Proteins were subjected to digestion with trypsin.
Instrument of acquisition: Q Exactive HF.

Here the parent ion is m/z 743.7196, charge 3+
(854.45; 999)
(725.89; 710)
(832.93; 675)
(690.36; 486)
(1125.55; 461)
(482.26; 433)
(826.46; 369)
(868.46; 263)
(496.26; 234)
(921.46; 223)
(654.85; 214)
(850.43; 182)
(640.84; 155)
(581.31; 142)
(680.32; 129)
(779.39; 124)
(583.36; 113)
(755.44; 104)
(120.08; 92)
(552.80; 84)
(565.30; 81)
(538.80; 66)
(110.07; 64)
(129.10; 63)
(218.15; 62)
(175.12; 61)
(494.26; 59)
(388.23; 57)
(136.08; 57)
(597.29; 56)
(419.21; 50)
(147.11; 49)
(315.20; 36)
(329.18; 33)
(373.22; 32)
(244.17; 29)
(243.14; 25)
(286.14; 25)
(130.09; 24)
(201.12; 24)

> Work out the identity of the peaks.
147.11 [y1], 218.15 [y2], 494.26 [y4], 565.30 [y5], 680.32 [y6], 779.39 [y7], 850.43 [y8], 921.46 [y9], 1125.55 [y11], 419.21 [b3], 854.45 [b7], 496.26 [b8^2+], 552.80 [b9^2+], 581.31 [b10^2+], 654.85 [b11^2+], 690.36 [b12^2+], 725.89 [b13^2+], 832.93 [b15^2+], 868.46 [b16^2+], 129.10 [y1-H2O], 130.09 [y1-NH3], 201.12 [y2-NH3], 329.18 [y3-H2O], 826.46 [a7], 286.14 [int(AVD)], 110.07 [imm H], 120.08 [imm F]

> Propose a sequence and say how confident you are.
FDRPPQLHLGFAAVDAFEAK
Confidence: 0.99

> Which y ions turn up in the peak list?
y1, y2, y4, y5, y6, y7, y8, y9 and y11.